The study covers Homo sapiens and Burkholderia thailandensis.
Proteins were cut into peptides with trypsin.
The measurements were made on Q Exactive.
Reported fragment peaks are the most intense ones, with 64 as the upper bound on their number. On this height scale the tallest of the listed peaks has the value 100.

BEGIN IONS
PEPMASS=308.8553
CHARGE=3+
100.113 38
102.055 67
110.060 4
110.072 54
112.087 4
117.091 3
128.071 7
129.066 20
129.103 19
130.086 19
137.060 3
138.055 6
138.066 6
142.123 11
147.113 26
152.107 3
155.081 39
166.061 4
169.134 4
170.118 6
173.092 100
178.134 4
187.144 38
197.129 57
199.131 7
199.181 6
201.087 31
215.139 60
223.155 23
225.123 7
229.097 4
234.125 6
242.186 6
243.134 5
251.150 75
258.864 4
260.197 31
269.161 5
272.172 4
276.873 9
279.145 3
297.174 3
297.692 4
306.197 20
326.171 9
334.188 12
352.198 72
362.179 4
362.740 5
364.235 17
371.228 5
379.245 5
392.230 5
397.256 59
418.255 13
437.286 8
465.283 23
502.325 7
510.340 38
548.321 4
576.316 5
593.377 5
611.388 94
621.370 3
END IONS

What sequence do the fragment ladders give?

The neutral mass is 923.544 Da for the 3+ precursor at m/z 308.8553.

y ladder (C-terminus first), start = water + proton (19.018):
y1 147.113: +128.095 = K
y2 260.197: +113.084 = L/I
y3 397.256: +137.059 = H
y4 510.340: +113.084 = L/I
y5 611.388: +101.048 = T
From the last y ion to the intact peptide (MH+): 313.16 = unidentified residues

Partial sequence: [313.16 Da]TLHLK. Read L as L or I.

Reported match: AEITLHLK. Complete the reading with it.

- AEI: calculated 313.164, observed 313.16
Whole peptide: calculated 923.544 Da, measured 923.544.

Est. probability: 99%
Peak annotations: immonium E = 102.06, immonium H = 110.07, y1-H2O = 129.10, y1-NH3 = 130.09, y1 = 147.11, a2 = 173.09, internal IT-CO = 187.14, internal IT-H2O = 197.13, y3++ = 199.13, b2 = 201.09, internal IT = 215.14, internal LH-CO = 223.16, internal EI-H2O = 225.12, y2-H2O = 242.19, internal EI = 243.13, internal LH = 251.15, y2 = 260.20, y5++ = 306.20, internal TLH-H2O = 334.19, internal TLH = 352.20, y6++ = 362.74, internal LHL = 364.24, y3-H2O = 379.25, y3 = 397.26, y7-H2O++ = 418.26, internal ITLH = 465.28, y4 = 510.34, y5-H2O = 593.38, y5 = 611.39